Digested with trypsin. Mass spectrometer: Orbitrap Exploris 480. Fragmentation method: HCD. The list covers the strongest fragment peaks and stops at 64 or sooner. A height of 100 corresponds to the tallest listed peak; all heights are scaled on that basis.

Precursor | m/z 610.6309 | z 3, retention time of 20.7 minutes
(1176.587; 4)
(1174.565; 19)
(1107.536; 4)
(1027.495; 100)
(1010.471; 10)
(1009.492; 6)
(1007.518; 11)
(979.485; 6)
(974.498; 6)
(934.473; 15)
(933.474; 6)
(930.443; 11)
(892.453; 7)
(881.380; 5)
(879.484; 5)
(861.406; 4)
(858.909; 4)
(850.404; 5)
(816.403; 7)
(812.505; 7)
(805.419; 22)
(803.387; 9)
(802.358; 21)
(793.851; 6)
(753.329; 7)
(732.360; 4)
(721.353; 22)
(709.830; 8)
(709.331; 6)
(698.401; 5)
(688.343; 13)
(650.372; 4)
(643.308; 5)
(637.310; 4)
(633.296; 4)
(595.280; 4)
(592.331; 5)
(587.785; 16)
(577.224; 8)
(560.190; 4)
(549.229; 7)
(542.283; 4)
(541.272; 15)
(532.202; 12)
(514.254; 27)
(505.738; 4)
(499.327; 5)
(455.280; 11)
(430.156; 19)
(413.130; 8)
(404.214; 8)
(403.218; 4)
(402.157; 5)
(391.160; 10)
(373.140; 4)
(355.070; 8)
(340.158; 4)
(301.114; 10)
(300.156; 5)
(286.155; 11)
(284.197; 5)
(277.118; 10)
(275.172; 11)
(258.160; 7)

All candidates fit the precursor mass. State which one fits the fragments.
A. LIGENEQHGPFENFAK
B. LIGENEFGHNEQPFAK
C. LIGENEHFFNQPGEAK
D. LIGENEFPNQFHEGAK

Option: D; peptide: LIGENEFPNQFHEGAK. b and y ion matches: 6 for A, 9 for B, 7 for C and 15 for D.

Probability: 0.99
Marked peaks:
1027.495 y9
514.254 y9^2+
802.358 y14^2+
1174.565 y10
430.156 int(GENE)
587.785 y10^2+
541.272 y5
688.343 y6
930.443 y8
275.172 y3
1010.471 y9-NH3
277.118 int(EF)
391.160 int(NEF)
301.114 int(GEN)
803.387 b7
404.214 y4
709.830 y12^2+ 13C
816.403 y7
753.329 int(PNQFHE)
709.331 y12^2+
793.851 y14-NH3^2+
1009.492 y9-H2O
284.197 b3
643.308 y11-H2O^2+
300.156 int(IGE)
505.738 y9-NH3^2+
858.909 y15^2+